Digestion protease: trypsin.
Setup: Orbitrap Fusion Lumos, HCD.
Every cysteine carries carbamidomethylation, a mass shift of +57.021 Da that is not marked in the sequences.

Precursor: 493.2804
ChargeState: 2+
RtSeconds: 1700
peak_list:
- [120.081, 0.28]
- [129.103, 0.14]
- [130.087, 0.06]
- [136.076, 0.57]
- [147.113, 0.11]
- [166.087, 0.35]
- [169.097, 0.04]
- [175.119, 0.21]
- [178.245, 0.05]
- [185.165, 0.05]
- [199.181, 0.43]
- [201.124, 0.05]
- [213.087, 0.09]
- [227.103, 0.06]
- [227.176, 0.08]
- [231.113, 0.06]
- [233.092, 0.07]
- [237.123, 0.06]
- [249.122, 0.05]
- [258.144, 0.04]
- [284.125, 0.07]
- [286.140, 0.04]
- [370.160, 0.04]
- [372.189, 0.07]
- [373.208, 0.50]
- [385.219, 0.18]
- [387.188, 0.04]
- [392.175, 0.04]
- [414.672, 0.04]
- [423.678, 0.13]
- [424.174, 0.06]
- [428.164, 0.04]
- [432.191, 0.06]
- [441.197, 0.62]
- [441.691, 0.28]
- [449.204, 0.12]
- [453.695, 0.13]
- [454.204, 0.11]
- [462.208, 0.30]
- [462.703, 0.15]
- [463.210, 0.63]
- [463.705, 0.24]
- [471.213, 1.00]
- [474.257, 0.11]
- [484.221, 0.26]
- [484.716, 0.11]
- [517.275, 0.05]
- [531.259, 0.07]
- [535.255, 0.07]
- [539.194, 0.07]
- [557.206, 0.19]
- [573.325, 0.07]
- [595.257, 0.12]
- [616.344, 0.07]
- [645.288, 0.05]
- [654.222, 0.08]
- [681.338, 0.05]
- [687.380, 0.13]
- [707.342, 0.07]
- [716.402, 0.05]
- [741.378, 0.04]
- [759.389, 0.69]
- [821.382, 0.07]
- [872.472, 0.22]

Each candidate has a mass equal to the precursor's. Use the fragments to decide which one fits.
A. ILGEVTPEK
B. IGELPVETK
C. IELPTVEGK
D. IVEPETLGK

A, which is ILGEVTPEK. b and y ions matched in the spectrum: 7 for A, 3 for B, 2 for C and 2 for D.

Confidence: 99%
Annotation: 147.113 y1 | 373.208 y3 | 474.257 y4 | 573.325 y5 | 759.389 y7 | 872.472 y8 | 227.176 b2 | 129.103 y1-H2O | 130.087 y1-NH3 | 258.144 y2-H2O | 741.378 y7-H2O | 199.181 a2 | 286.140 internal-GEV | 387.188 internal-GEVT